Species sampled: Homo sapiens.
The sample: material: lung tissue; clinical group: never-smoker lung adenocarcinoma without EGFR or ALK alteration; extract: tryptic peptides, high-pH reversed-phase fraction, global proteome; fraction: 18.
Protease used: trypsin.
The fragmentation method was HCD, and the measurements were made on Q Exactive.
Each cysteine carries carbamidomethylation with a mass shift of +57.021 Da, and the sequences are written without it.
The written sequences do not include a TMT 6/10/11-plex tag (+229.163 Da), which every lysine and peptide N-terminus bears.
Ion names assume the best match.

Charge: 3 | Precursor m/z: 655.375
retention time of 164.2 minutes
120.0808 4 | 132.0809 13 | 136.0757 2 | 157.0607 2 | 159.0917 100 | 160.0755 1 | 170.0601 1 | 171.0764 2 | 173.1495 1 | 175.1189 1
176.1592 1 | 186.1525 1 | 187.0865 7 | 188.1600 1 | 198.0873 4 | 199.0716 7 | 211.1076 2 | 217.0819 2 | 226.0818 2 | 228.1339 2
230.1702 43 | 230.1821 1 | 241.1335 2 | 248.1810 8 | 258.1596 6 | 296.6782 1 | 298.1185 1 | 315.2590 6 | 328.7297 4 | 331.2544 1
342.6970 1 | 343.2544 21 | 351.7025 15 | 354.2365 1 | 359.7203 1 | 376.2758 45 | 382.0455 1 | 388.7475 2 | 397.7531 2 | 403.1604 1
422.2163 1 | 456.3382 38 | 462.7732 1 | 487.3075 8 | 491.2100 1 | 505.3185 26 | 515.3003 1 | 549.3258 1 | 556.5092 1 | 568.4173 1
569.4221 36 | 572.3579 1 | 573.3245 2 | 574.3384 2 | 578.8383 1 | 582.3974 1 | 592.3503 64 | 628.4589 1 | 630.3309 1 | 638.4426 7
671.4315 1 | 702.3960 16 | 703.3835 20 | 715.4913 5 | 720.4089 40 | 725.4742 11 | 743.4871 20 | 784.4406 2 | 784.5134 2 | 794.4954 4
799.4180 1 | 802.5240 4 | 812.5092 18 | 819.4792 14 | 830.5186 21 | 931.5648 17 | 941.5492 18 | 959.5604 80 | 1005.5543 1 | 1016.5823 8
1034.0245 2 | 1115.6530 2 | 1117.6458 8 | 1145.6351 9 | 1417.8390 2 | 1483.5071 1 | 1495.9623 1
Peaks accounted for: [(159.0917, "immonium W"), (199.0716, "int(SE-H2O)"), (217.0819, "int(SE)"), (228.1339, "int(VQ)"), (230.1702, "tag ion"), (296.6782, "y3^2"), (315.2590, "a1"), (343.2544, "b1"), (351.7025, "y4-H2O^2"), (376.2758, "y1"), (403.1604, "int(SEW)"), (456.3382, "b2"), (487.3075, "y2-H2O"), (505.3185, "y2"), (569.4221, "b3"), (574.3384, "y3-H2O"), (592.3503, "y3"), (638.4426, "b4-H2O"), (702.3960, "y4-H2O"), (703.3835, "y4-NH3"), (715.4913, "a5"), (720.4089, "y4"), (725.4742, "b5-H2O"), (743.4871, "b5"), (802.5240, "a6"), (812.5092, "b6-H2O"), (819.4792, "y5"), (830.5186, "b6"), (931.5648, "a7"), (941.5492, "b7-H2O"), (959.5604, "b7"), (1005.5543, "y6"), (1117.6458, "a8"), (1145.6351, "b8")]
Best hit: LLLSSSEWVQSEK
Match probability: 99%
Elemental formula: C83[13C]8H148N18[15N]2O27
Intensity explained: 86%
Backbone bonds with an ion: 11 of 12
Order not shown by the fragments: none